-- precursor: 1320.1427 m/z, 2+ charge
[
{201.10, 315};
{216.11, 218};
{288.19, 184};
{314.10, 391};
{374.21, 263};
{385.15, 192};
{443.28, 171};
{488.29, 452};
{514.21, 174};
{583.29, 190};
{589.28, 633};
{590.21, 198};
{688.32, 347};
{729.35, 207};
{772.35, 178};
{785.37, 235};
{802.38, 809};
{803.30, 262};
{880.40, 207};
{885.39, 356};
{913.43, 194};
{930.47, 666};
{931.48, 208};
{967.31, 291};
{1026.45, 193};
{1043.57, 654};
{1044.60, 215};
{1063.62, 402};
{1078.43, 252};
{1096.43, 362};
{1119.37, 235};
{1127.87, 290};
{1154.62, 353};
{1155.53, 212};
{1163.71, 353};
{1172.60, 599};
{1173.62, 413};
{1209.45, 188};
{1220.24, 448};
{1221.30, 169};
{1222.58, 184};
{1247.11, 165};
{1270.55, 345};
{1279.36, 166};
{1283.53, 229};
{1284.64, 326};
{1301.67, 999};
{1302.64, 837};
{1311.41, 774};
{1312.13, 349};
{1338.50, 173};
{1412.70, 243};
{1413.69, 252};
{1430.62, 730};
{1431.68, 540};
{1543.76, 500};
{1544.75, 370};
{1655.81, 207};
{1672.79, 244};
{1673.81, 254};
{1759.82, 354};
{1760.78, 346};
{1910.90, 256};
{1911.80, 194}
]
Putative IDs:
#1 AELAESKC[+47.9847]SELEEELKNVTNNLK [very likely, 90%]
Theoretical neutral mass: 2638.2644 Da
Error: +2.5 ppm
Share of listed intensity explained: 87%
Protein's organism: Homo sapiens
Precursor neutral mass: 2638.271 Da
Residues whose order the peaks leave open: A1-E2, S6-K7, N21-L22
Annotation:
374.21: y3 +NLK
488.29: y4 +N
589.28: y5 +T
688.32: y6 +V
802.38: y7 +N
930.47: y8 +K
1043.57: y9 +L
1172.60: y10 +E
1301.67: y11 +E
1430.62: y12 +E
1543.76: y13 +L
772.35: y13^2+
1672.79: y14 +E
1759.82: y15 +S
1910.90: y16 +C[+47.9847]
1063.62: y18^2+ +SK
1127.87: y19^2+ +E
1163.71: y20^2+ +A
1220.24: y21^2+ +L
201.10: b2 +AE
314.10: b3 +L
385.15: b4 +A
514.21: b5 +E
729.35: b7 +SK
967.31: b9 +C[+47.9847]S
1096.43: b10 +E
1209.45: b11 +L
1338.50: b12 +E
1247.11: b22^2+
785.37: y7-NH3
913.43: y8-NH3
1412.70: y12-H2O
1413.69: y12-NH3
1655.81: y14-NH3
583.29: b6-H2O
1078.43: b10-H2O
880.40: b8 or y15^2+
1026.45: y9-NH3 or b18^2+
1154.62: y10-H2O or y20-H2O^2+
1284.64: y22^2+ or y11-NH3
1311.41: parent-H2O^2+
590.21: y5 iso1
803.30: y7 iso1
931.48: y8 iso1
1044.60: y9 iso1
1173.62: y10 iso1
1302.64: y11 iso1
1431.68: y12 iso1
1544.75: y13 iso1
1673.81: y14 iso1
1760.78: y15 iso1
1911.80: y16 iso1

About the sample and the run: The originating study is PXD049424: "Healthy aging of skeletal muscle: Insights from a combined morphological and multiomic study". Source organism: Homo sapiens. Experimental condition: material: skeletal muscle biopsy; clinical group: healthy (no neuromuscular disorder); extract: whole tissue protein lysate, tryptic digest. Enzymatic digestion was performed using trypsin. For these measurements the instrument was Orbitrap Fusion Lumos and fragmentation was done by HCD. Fragment m/z values are accurate only to about 0.5.